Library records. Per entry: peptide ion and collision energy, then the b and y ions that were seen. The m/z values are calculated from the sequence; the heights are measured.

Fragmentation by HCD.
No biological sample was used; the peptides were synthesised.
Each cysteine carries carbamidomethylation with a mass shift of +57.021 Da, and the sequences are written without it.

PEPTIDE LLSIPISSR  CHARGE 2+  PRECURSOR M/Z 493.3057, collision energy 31
175.119 (2) [y1]
227.175 (23) [b2]
262.151 (1) [y2]
280.164 (12) [y5++]
314.207 (17) [b3]
336.706 (1) [y6++]
349.183 (3) [y3]
427.292 (1) [b4]
462.267 (2) [y4]
559.320 (100) [y5]
672.404 (6) [y6]
759.436 (70) [y7]
872.520 (5) [y8]

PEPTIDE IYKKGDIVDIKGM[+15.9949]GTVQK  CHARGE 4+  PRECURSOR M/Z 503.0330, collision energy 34
147.113 (100) [y1]
275.171 (18) [y2]
277.155 (9) [b2]
353.200 (15) [b6++]
374.240 (6) [y3]
409.742 (5) [b7++]
432.734 (28) [y8++]
459.276 (4) [b8++]
475.287 (5) [y4]
489.276 (47) [y9++]
516.790 (14) [b9++]
532.309 (16) [y5]
535.627 (7) [y15+++]
546.790 (33) [y10++]
573.332 (7) [b10++]
578.326 (19) [y16+++]
578.987 (5) [b16+++]
596.324 (22) [y11++]
632.680 (25) [y17+++]
652.866 (9) [y12++]
679.344 (4) [y6]
705.393 (28) [b6]
736.366 (33) [y7]
738.890 (12) [y14++]
739.408 (14) [b13++]
802.937 (19) [y15++]
818.442 (13) [b15++]
864.461 (11) [y8]
1032.572 (6) [b9]

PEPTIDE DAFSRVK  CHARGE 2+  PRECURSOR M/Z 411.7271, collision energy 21
147.113 (52) [y1]
187.071 (35) [b2]
318.695 (76) [y5++]
354.214 (72) [y6++]
489.314 (57) [y4]
577.273 (9) [b5]
636.383 (100) [y5]
676.341 (77) [b6]

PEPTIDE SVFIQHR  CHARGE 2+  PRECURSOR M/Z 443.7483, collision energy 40
175.119 (84) [y1]
187.108 (37) [b2]
277.164 (5) [y4++]
312.178 (23) [y2]
334.176 (6) [b3]
350.698 (7) [y5++]
440.236 (70) [y3]
553.320 (46) [y4]
700.389 (100) [y5]

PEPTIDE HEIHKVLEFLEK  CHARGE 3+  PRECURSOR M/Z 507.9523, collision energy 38
147.113 (60) [y1]
259.130 (5) [b4++]
267.109 (81) [b2]
276.155 (37) [y2]
323.177 (100) [b5++]
372.711 (51) [b6++]
380.193 (74) [b3]
389.239 (26) [y3]
429.253 (11) [b7++]
493.775 (18) [b8++]
517.252 (32) [b4]
536.308 (33) [y4]
567.309 (18) [b9++]
571.832 (6) [y9++]
623.851 (3) [b10++]
645.347 (11) [b5]
665.350 (18) [y5]
688.372 (1) [b11++]
692.895 (1) [y11++]
744.415 (5) [b6]
778.435 (37) [y6]
857.499 (3) [b7]
877.503 (23) [y7]
986.542 (2) [b8]
1005.598 (5) [y8]
1133.610 (2) [b9]

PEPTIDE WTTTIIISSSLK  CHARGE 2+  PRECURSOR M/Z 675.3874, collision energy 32
147.113 (18) [y1]
260.197 (9) [y2]
288.134 (33) [b2]
347.229 (14) [y3]
434.261 (16) [y4]
490.230 (3) [b4]
521.293 (55) [y5]
603.314 (2) [b5]
634.377 (64) [y6]
747.461 (100) [y7]
860.545 (44) [y8]
961.593 (39) [y9]
1062.641 (90) [y10]
1090.578 (2) [b10]
1163.688 (35) [y11]

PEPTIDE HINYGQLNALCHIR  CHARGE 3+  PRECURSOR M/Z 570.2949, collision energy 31
175.119 (14) [y1]
251.150 (30) [b2]
288.203 (5) [y2]
293.143 (21) [b5++]
293.150 (21) [y4++]
349.692 (11) [y5++]
357.172 (16) [b6++]
365.193 (6) [b3]
385.211 (14) [y6++]
413.714 (8) [b7++]
425.262 (17) [y3]
442.232 (17) [y7++]
498.774 (9) [y8++]
506.254 (18) [b9++]
528.257 (14) [b4]
585.278 (100) [b5]
585.293 (100) [y4]
591.314 (4) [y10++]
672.846 (4) [y11++]
698.377 (54) [y5]
713.337 (94) [b6]
729.867 (21) [y12++]
769.414 (52) [y6]
826.421 (24) [b7]
883.457 (66) [y7]
940.464 (12) [b8]
996.541 (19) [y8]
1011.501 (15) [b9]
1181.621 (4) [y10]

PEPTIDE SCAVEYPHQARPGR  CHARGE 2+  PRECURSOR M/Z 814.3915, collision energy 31
175.119 (13) [y1]
248.070 (14) [b2]
319.107 (48) [b3]
329.193 (60) [y3]
418.175 (12) [b4]
459.754 (29) [y8++]
541.286 (100) [y9++]
547.218 (17) [b5]
690.860 (12) [y12++]
918.502 (29) [y8]

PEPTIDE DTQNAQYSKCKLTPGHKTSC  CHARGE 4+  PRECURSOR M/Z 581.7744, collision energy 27
179.048 (30) [y1]
217.082 (35) [b2]
266.081 (5) [y2]
316.645 (7) [y5++]
345.140 (4) [b3]
367.128 (3) [y3]
393.682 (30) [y7++]
444.206 (6) [y8++]
459.183 (5) [b4]
495.223 (5) [y4]
501.918 (5) [y13+++]
530.221 (3) [b5]
556.273 (9) [y14+++]
598.959 (10) [y15+++]
622.638 (31) [y16+++]
632.282 (3) [y5]
644.810 (6) [y11++]
653.323 (7) [b17+++]
660.652 (100) [y17+++]
689.304 (6) [y6]
703.339 (100) [y18+++]
708.858 (3) [y12++]
716.016 (5) [b19+++]
752.374 (8) [y13++]
786.356 (33) [y7]
833.906 (9) [y14++]
887.404 (6) [y8]